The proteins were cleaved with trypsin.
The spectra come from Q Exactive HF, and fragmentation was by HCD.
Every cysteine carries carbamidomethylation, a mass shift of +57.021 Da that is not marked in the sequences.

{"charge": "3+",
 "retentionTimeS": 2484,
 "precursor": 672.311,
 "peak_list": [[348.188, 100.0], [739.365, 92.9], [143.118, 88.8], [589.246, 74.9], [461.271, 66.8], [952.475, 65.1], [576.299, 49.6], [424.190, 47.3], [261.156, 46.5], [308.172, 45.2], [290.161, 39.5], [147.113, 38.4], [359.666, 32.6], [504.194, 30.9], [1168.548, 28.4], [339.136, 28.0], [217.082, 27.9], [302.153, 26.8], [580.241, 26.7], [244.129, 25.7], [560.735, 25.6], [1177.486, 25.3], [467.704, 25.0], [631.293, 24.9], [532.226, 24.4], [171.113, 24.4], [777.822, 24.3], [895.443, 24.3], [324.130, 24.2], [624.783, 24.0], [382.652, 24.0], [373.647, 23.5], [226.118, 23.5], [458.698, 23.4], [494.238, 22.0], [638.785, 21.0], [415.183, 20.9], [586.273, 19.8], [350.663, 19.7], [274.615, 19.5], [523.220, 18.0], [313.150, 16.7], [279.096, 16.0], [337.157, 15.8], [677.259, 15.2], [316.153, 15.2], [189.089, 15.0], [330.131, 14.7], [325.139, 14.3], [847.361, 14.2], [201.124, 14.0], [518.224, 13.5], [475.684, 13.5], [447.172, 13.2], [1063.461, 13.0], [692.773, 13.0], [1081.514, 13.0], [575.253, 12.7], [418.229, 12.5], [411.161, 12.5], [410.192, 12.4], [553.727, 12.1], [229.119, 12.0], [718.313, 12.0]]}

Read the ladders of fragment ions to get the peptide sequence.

With m/z 672.311 and charge 3+, the precursor has a neutral mass of 2013.911 Da.

Start at 19.018 (water plus a proton) and follow the y series from the C-terminus:
y1 147.113: +128.095 = K
y2 261.156: +114.043 = N
y3 348.188: +87.032 = S
y4 461.271: +113.083 = L/I
y5 576.299: +115.028 = D
y6 739.365: +163.066 = Y
y8 895.443: +156.078 = a gap (could be G + V, in either order)
y9 952.475: +57.032 = G
y10 1081.514: +129.039 = E
y11 1168.548: +87.034 = S
Delta (MH+ - last y): 846.37 = a gap, not read here

We read the b series from the N-terminus, starting from a proton (1.007):
b2 171.113: +170.106 = a gap (could be A + V, or G + L/I, in either order)
b3 308.172: +137.059 = H
b(n) 494.238: +186.066 = a gap (could be W, or A + D, or E + G, in either order)
b(n) 631.293: +137.055 = H
b(n) 847.361: +216.068 = a gap (could be D + T, or E + S, in either order)
b(n) 1177.486: +330.125 = a gap, not read here

b 1177.486 plus y 895.443 differs from the neutral mass plus two protons by 57.00 = G
b 1177.486 plus y 739.365 differs from the neutral mass plus two protons by 99.07 = V

Partial sequence: [170.106]H[186.066]H[216.068]SEGGVYDLSNK. Any L could be I.

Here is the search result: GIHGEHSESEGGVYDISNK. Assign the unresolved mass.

- GI: calculated 170.106, observed 170.106
- GE: calculated 186.064, observed 186.066
- SE: calculated 216.075, observed 216.068
Its calculated mass is 2013.903 Da, and the precursor gives 2013.911.

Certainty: secure, 99%
Ions assigned:
* 348.188 = y3
* 739.365 = y6
* 143.118 = a2
* 589.246 = b12^2
* 461.271 = y4
* 952.475 = y9
* 576.299 = y5
* 424.190 = b8^2
* 261.156 = y2
* 308.172 = b3
* 290.161 = b3-H2O
* 147.113 = y1
* 359.666 = b7^2
* 1168.548 = y11
* 217.082 = int. SE
* 580.241 = b12-H2O^2
* 244.129 = y2-NH3
* 560.735 = b11^2
* 1177.486 = b12
* 467.704 = b9^2
* 631.293 = b6
* 532.226 = b10^2
* 171.113 = b2
* 777.822 = b15^2
* 895.443 = y8
* 324.130 = int. HGE
* 458.698 = b9-H2O^2
* 494.238 = b5
* 638.785 = b13^2
* 415.183 = b8-H2O^2
* 350.663 = b7-H2O^2
* 523.220 = b10-H2O^2
* 279.096 = int. YD
* 316.153 = b6^2
* 189.089 = int. SE-CO
* 847.361 = b8
* 201.124 = int. IS
* 1081.514 = y10
* 411.161 = int. GEHS
* 229.119 = int. DI